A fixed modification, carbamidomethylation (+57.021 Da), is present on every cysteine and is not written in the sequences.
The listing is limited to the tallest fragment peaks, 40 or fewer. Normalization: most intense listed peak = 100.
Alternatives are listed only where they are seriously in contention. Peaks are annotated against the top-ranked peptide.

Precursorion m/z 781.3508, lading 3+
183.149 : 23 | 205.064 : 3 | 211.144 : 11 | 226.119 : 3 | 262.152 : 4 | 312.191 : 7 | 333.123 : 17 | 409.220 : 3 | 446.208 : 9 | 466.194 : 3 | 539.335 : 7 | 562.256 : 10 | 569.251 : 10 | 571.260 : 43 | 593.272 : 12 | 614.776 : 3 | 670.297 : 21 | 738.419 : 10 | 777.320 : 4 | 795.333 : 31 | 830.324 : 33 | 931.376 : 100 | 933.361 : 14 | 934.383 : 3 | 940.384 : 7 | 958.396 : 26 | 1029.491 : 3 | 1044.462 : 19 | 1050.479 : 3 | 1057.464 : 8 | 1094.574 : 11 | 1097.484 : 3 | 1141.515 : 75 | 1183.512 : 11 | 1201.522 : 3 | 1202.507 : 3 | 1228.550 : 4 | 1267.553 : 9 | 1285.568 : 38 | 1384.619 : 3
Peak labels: y2 +SR = 262.152, y3 +F = 409.220, y4 +C = 569.251, y5 +T = 670.297, y6 +C = 830.324, y7 +T = 931.376, y7++ = 466.194, y8 +I = 1044.462, y9 +P = 1141.515, y9++ = 571.260, y10 +S = 1228.550, y10++ = 614.776, y11 +G = 1285.568, y12 +V = 1384.619, b2 +M(ox)G = 205.064, b3 +Q = 333.123, b4 +L = 446.208, b5 +F = 593.272, b7 +SD = 795.333, b8 +Y = 958.396, b9 +V = 1057.464, b11 +GS = 1201.522, y9-H2O++ = 562.256, y11-H2O = 1267.553, b7-H2O = 777.320, b8-H2O = 940.384, b11-H2O = 1183.512, internal PI-CO = 183.149, internal PI = 211.144, internal PIT = 312.191
First choice: M(ox)GQLFSDYVGSPITCTCFSR
Confidence: 0.99
Could also be: n/a
Mods: oxidation on M1; Elemental formula: C100H152N26O33S3; Matched intensity: 90%; Backbone bonds with an ion: 16 of 19; Protein: WD repeat domain-containing protein 83 (WDR83, Q9BRX9); Residues the ladder does not order: M1-G2, S6-D7, S19-R20

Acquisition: Taxonomy: Homo sapiens. Sample conditions: strain: HEK293T; material: cells. Protease for the digest: trypsin. The fragments were produced by HCD.